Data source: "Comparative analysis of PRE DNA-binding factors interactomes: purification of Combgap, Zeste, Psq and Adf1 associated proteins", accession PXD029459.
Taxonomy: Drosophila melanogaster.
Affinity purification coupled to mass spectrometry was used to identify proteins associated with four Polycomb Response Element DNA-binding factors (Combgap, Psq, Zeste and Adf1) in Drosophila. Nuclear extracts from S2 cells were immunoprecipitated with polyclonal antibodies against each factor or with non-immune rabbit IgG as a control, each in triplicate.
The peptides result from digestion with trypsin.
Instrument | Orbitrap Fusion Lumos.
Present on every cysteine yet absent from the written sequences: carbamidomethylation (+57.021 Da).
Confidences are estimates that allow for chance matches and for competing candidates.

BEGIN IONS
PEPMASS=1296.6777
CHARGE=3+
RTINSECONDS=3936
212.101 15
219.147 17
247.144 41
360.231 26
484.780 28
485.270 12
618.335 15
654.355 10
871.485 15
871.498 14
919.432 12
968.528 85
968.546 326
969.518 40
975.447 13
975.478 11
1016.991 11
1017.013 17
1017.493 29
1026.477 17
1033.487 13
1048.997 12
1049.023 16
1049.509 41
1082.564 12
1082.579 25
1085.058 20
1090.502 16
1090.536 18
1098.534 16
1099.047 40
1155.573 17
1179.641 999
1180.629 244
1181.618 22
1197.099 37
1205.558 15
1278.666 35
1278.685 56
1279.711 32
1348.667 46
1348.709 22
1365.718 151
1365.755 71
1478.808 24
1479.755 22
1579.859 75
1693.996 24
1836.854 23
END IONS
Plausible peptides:
#1 FVLPEGYEADKVTSTLSSDGVLTISVPNPPGVQETLK, probable
Calculated monoisotopic mass: 3887.0092 Da
Share of listed intensity explained: 64%
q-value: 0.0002
Observed mass: 3887.011 Da
Order not shown by the fragments: F1-V2, P4-V12, T13-G20, P30-V32, Q33-K37
Assigned peaks:
212.101 int(PN)
219.147 a2
247.144 b2
360.231 b3
484.780 y9 2+
618.335 y5
871.485 y8
968.546 y9
1048.997 b20 2+
1082.579 y10
1098.534 b21 2+
1179.641 y11
1197.099 b23-NH3 2+
1278.685 y12
1348.667 b12
1348.709 y13-NH3
1365.755 y13
1478.808 y14
1579.859 y15